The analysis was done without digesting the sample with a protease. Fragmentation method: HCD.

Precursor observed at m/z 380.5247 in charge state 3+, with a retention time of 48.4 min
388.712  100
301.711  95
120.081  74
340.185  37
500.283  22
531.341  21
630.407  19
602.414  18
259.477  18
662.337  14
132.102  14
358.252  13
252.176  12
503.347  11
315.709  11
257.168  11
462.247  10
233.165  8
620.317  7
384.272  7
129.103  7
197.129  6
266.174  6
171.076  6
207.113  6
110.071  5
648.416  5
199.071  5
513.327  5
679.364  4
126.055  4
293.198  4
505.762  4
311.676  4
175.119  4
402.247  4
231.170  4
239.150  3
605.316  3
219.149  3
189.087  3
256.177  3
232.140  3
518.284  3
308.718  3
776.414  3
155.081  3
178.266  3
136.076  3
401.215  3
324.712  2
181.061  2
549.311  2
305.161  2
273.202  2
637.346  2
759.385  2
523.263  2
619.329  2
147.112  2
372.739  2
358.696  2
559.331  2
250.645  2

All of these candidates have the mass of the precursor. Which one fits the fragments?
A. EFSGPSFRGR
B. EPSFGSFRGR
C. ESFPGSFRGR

Best fit: C

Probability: 99%
Peak assignments: 120.081: F immonium, 155.081: PG internal, 175.119: y1, 189.087: a2, 199.071: b2-H2O, 232.140: y2, 259.477: y7³⁺, 311.676: y5²⁺, 340.185: y6²⁺, 388.712: y7²⁺, 462.247: y8²⁺, 505.762: y9²⁺, 518.284: y4-NH3, 605.316: y5-NH3, 662.337: y6-NH3, 679.364: y6, 759.385: y7-NH3, 776.414: y7